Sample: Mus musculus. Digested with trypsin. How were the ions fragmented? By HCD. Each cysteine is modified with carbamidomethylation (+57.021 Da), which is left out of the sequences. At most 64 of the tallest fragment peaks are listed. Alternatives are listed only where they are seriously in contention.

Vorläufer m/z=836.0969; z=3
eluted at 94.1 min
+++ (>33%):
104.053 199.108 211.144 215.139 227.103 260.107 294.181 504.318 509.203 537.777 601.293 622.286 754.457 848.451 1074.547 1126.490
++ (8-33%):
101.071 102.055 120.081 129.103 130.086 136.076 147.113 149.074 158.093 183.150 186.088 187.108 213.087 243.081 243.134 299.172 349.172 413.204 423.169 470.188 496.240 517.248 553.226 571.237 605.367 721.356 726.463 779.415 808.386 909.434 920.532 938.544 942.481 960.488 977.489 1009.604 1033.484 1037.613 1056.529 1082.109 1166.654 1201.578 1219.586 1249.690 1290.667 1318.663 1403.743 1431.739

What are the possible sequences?
NAIVRSLPSVETLGCTSVICSDK (0.99)

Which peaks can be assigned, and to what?
Imm-E (102.055); y1-H2O (129.103); y1-NH3 (130.086); y1 (147.113); a2 (158.093); b2 (186.088); b3 (299.172); y3 (349.172); PSVE internal (413.204); y4 (509.203); y5 (622.286); y6 (721.356); a7 (726.463); b7 (754.457); y7 (808.386); y8 (909.434); b9-H2O (920.532); b9 (938.544); b10 (1037.613); y10 (1126.490); b11 (1166.654); b12-H2O (1249.690)

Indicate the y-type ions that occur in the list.
y1, y3, y4, y5, y6, y7, y8 and y10.